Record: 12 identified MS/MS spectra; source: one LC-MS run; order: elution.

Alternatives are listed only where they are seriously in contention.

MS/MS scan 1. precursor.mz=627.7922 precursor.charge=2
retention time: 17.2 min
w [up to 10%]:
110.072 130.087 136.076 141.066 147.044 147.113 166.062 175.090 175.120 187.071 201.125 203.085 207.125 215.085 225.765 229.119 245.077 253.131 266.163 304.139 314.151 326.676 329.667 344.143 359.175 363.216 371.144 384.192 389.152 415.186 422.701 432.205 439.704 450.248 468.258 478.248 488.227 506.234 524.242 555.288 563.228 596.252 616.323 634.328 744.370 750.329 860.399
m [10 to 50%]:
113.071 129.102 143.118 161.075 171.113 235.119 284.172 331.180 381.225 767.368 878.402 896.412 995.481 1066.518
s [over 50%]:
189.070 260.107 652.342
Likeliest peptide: GMAVEDPSSPHK - near certain
Intensity explained: 83% | Precursor neutral mass: 1253.570 Da
Peaks accounted for:
ion	m/z
y6	652.342
b3	260.107
b2	189.070
y8	896.412
y3	381.225
a2	161.075
int. AV-CO	143.118
y7	767.368
int. PH	235.119
int. AV	171.113
y9	995.481
y10	1066.518
y8-H2O	878.402
y1-H2O	129.102
a4	331.180
y2	284.172
y6-H2O	634.328
y4	468.258
int. PSSPH	506.234
y1	147.113
int. VE-CO	201.125
y3-H2O	363.216
y5	555.288
imm H	110.072
y6++	326.676
int. VE	229.119
int. VED	344.143
b4	359.175
int. PH-CO	207.125
y8-H2O++	439.704
y2-H2O	266.163
y1-NH3	130.087
int. ED	245.077
int. MA	203.085
y4-H2O	450.248
y7++	384.192
int. AVED	415.186
int. MA-CO	175.090

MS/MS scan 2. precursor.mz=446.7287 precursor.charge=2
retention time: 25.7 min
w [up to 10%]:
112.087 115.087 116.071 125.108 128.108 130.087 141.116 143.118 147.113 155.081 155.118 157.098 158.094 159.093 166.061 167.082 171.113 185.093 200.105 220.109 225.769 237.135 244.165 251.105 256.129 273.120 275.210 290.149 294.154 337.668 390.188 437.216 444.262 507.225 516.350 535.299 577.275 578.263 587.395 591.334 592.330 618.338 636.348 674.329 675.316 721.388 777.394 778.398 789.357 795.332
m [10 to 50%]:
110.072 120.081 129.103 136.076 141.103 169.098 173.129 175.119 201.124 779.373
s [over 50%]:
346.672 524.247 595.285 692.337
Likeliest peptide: LSPASFDR - near certain
Intensity explained: 73% | Precursor neutral mass: 891.443 Da
Peaks accounted for:
ion	m/z
y5	595.285
y4	524.247
y6	692.337
y6++	346.672
y1	175.119
int. PA-CO	141.103
a2	173.129
int. PA	169.098
b2	201.124
y7	779.373
imm F	120.081
y3	437.216
y2-NH3	273.120
int. SPA	256.129
y6-H2O++	337.668
int. SP-CO	157.098
y1-NH3	158.094
y6-NH3	675.316
y4-NH3	507.225
int. SP	185.093
y5-H2O	577.275
y6-H2O	674.329
y5-NH3	578.263
y2	290.149
imm R-NH3	112.087
int. SP-H2O	167.082
y7++	390.188

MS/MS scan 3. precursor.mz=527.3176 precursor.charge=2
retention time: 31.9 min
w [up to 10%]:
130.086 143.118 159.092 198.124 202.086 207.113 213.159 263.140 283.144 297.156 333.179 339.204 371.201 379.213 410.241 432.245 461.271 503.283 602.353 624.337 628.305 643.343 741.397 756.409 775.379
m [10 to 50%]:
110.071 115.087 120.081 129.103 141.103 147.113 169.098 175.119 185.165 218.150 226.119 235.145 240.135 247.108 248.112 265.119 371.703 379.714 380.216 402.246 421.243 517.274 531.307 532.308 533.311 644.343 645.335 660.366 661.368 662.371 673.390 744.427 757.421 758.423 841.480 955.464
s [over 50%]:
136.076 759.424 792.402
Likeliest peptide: LVPAAVAVDAK - near certain
Intensity explained: 18% | Precursor neutral mass: 1052.621 Da
Peaks accounted for:
ion	m/z
a2	185.165
y7	673.390
y8	744.427
y9++	421.243
y2	218.150
y1-H2O	129.103
y9	841.480
y1	147.113
y5	503.283
y6	602.353
b2	213.159
y3	333.179
y1-NH3	130.086
y4	432.245

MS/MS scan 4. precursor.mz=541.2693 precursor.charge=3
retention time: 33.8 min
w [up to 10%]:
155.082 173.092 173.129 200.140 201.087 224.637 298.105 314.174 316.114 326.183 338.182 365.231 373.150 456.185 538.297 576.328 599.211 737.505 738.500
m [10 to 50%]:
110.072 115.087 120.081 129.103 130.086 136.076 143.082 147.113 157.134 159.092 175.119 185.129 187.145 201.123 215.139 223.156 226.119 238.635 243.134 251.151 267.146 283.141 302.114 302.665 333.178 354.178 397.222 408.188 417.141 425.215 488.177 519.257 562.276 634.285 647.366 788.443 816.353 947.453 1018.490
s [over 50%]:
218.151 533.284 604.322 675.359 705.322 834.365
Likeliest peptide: HIPQGAALEADWDAK - near certain
Intensity explained: 88% | Precursor neutral mass: 1620.786 Da
Peaks accounted for:
ion	m/z
b7	675.359
b5	533.284
y7	834.365
y6	705.322
b6	604.322
y2	218.151
b2	251.151
y1-H2O	129.103
y4	519.257
int. PQGAA	425.215
a2	223.156
int. PQGA	354.178
y3	333.178
y5	634.285
imm W	159.092
b5++	267.146
imm H	110.072
y1	147.113
b6++	302.665
int. AL-CO	157.134
int. AA-CO	115.087
int. PQG	283.141
b4++	238.635
int. DW	302.114
y8	947.453
int. LE-CO	215.139
y7-H2O	816.353
int. AA	143.082
int. LE	243.134
int. PQ	226.119
int. AL	185.129
int. DWD	417.141
y1-NH3	130.086
b8	788.443
a7	647.366
y9	1018.490
int. ADWD	488.177
y2-NH3	201.123
int. EA	201.087
int. PQGAAL	538.297
int. ADW	373.150
int. ALE	314.174
y2-H2O	200.140
int. EA-CO	173.092
b7++	338.182
a6	576.328
int. EAD	316.114
int. EAD-H2O	298.105

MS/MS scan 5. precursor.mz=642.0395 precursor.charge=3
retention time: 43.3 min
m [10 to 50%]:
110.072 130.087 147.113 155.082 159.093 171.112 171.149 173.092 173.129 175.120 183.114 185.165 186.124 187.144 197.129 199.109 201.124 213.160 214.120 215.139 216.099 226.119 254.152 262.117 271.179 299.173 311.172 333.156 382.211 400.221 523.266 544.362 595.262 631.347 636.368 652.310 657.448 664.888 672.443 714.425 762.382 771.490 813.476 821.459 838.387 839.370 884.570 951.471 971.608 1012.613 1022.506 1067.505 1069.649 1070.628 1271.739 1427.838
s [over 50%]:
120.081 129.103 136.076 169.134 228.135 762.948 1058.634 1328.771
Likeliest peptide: GGLATPVGGGVSSLNLQLRK - near certain
Intensity explained: 42% | Precursor neutral mass: 1923.097 Da
Peaks accounted for:
ion	m/z
y15++	762.948
y1-H2O	129.103
b3	228.135
y13	1328.771
y9	1058.634
y13++	664.888
y6	771.490
y1	147.113
y8	971.608
b4	299.173
y1-NH3	130.087
y14++	714.425
y16++	813.476
y4	544.362
int. PVGG	311.172
b5	400.221
y5	657.448
int. PVG	254.152
b5-H2O	382.211
int. VGG	214.120
y14	1427.838
y7	884.570
a4	271.179
y12	1271.739
y12++	636.368

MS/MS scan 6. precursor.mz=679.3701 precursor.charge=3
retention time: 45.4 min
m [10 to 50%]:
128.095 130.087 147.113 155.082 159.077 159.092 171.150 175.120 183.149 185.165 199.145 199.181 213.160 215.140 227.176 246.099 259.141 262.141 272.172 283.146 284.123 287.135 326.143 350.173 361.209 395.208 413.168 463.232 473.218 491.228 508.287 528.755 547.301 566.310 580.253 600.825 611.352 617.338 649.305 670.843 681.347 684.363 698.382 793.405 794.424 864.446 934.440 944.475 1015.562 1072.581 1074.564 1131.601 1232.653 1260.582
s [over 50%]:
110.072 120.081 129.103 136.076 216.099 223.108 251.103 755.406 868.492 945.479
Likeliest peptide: SYVVILETGPLADTSQSKK - near certain
Intensity explained: 37% | Precursor neutral mass: 2035.088 Da
Peaks accounted for:
ion	m/z
a2	223.108
b18++	945.479
b2	251.103
imm Y	136.076
y1-H2O	129.103
y10	1074.564
b3	350.173
y1	147.113
y11	1131.601
y8	864.446
y7	793.405
y1-NH3	130.087
y12	1232.653
y11++	566.310
y15++	794.424
y13++	681.347

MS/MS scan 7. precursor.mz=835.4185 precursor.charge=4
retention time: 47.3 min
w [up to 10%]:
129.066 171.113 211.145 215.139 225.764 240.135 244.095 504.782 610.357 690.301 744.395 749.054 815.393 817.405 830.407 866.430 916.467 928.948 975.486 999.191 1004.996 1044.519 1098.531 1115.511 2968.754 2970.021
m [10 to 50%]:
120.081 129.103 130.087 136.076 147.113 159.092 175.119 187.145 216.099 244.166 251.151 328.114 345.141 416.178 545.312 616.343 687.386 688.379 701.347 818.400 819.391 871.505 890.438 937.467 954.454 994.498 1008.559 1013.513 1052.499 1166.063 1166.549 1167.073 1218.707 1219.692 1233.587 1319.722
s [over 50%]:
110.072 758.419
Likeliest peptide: TNEALAAAHEM(+15.99)ASEAGHAQLTPLHLAAALAADR - very likely
Intensity explained: 50% | Precursor neutral mass: 3337.645 Da
Peaks accounted for:
ion	m/z
imm H	110.072
y8	758.419
y1	175.119
b2	216.099
y9	871.505
y7	687.386
y12	1218.707
b3	345.141
y28+++	937.467
y6	616.343
b23++	1166.063
b3-NH3	328.114
b4	416.178
int. LH	251.151
y13	1319.722
y10	1008.559
int. LT-CO	187.145
y5	545.312
int. AG	129.066
int. NE	244.095
int. PL	211.145
y10++	504.782
int. LT	215.139
y25+++	866.430

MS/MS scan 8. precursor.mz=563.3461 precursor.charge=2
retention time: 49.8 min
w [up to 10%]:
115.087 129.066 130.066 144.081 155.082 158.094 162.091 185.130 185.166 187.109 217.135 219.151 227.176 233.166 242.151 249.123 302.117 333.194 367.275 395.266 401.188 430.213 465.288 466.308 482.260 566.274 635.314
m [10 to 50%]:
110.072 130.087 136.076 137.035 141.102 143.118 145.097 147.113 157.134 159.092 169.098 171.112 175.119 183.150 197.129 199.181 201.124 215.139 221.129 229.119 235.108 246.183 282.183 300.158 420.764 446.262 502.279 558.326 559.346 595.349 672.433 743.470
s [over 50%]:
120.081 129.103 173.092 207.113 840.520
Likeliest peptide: TALPALIAEVK - near certain
Intensity explained: 37% | Precursor neutral mass: 1124.678 Da
Peaks accounted for:
ion	m/z
b2	173.092
y1-H2O	129.103
y8	840.520
a2	145.097
y1	147.113
y8++	420.764
y1-NH3	130.087
int. ALP	282.183
y7	743.470
y6	672.433
int. PALIAE	595.349
y5	559.346
y4	446.262
int. AEV	300.158
y2	246.183
int. LPAL	395.266
b2-H2O	155.082

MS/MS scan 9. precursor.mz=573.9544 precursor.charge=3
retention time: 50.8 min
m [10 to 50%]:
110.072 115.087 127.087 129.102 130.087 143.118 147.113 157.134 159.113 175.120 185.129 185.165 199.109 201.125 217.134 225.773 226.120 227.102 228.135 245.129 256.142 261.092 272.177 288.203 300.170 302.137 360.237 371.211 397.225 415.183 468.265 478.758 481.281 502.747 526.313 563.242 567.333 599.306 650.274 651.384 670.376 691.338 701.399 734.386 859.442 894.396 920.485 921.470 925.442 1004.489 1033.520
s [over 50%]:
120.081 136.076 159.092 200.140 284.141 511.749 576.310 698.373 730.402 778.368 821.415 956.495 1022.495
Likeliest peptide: MPWLAVPFSDSEGRK - near certain
Intensity explained: 44% | Precursor neutral mass: 1718.841 Da
Peaks accounted for:
ion	m/z
y9	1022.495
y9++	511.749
y7	778.368
imm F	120.081
y5	576.310
b6	698.373
imm W	159.092
int. PWLA	468.265
y1-H2O	129.102
y6	691.338
y8	925.442
b5	599.306
int. PWLAV	567.333
int. PWL	397.225
y1	147.113
b3	415.183
int. WLA	371.211
y1-NH3	130.087
y3	360.237
y9-H2O++	502.747
y9-H2O	1004.489
a6	670.376

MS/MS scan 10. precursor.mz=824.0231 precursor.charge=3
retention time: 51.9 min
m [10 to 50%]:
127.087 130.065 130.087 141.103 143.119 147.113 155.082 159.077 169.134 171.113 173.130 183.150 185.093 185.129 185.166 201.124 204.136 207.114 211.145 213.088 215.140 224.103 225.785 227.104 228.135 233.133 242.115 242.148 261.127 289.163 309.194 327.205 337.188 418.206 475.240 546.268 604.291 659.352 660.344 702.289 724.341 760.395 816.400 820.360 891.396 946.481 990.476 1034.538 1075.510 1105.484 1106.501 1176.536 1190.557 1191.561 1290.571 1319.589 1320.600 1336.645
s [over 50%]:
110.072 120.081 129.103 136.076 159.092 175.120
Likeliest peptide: M(+15.99)IYDYYASGAEDEWTLQENR - near certain
Intensity explained: 34% | Precursor neutral mass: 2469.047 Da
Peaks accounted for:
ion	m/z
imm Y	136.076
imm W	159.092
y1	175.120
y6	760.395
y5	659.352
a2	233.133
y4	546.268
y7	946.481
y18++	1105.484
y3	418.206
y2	289.163
b5	702.289
b2	261.127
y9 M+1	1191.561
y8	1075.510
y10 M+1	1320.600
y9	1190.557
y10	1319.589

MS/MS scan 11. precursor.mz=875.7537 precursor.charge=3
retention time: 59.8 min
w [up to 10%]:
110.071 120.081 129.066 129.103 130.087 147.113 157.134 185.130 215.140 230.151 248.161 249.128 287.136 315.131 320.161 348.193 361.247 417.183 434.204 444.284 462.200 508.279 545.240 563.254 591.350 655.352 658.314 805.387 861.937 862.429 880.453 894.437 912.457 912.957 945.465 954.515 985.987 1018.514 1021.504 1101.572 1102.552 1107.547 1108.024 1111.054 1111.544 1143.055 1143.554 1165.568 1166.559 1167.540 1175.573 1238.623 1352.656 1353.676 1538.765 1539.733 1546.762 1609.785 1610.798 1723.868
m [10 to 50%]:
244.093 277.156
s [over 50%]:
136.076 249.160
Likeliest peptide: YLAGDAFTLADANHM(+15.99)SYLFM(+15.99)LTK - very likely
Intensity explained: 72% | Precursor neutral mass: 2624.239 Da
Peaks accounted for:
ion	m/z
imm Y	136.076
a2	249.160
b2	277.156
int. AGD	244.093
y2	248.161
imm F	120.081
y1-H2O	129.103
y1	147.113
int. AGDA	315.131
y3	361.247
y4-CH4SO	444.284
y4	508.279
y9-CH4SO	1101.572
imm H	110.071
b3	348.193
y5	655.352
int. TL	215.140
y1-NH3	130.087
int. LA	185.130
y5-CH4SO	591.350
y2-H2O	230.151
int. LA-CO	157.134
int. AG	129.066
int. AFT	320.161
y10-CH4SO	1238.623
y9	1165.568

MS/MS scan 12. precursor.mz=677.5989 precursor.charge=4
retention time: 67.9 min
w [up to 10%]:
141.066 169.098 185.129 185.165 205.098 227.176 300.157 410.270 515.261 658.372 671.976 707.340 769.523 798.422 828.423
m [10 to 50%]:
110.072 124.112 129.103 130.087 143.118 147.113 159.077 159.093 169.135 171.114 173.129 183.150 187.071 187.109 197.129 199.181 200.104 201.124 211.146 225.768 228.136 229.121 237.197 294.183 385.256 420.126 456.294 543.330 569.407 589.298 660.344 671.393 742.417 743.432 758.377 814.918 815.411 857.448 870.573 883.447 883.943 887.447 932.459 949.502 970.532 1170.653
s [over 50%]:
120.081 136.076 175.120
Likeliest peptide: VAGTWYSLAMAASDISLLDAQSAPLR - very likely
Intensity explained: 32% | Precursor neutral mass: 2706.366 Da
Peaks accounted for:
ion	m/z
imm Y	136.076
y1	175.120
y8	857.448
y5	543.330
y9	970.532
y3	385.256
y7	742.417
y4	456.294
y11	1170.653
b2	171.114
imm W	159.093
b3	228.136
y6	671.393
a2	143.118
int. LDA	300.157
b5	515.261

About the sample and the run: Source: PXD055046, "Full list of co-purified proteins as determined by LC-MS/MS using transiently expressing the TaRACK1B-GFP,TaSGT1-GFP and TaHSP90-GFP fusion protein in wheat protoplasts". Derived from Triticum aestivum. GFP-tagged wheat proteins TaRACK1B, TaSGT1 and TaHSP90 were transiently expressed in wheat protoplasts and immunoprecipitated to identify their co-purifying interacting proteins by LC-MS/MS. Each run holds the pull-down of one bait protein. Recorded for this sample: material: protoplasts; genotype: transient expression of TaSGT1-GFP; treatment: bait TaSGT1-GFP; time: 16 h after transfection; extract: immunoprecipitation eluate. The digestion used trypsin. Fragmented using HCD.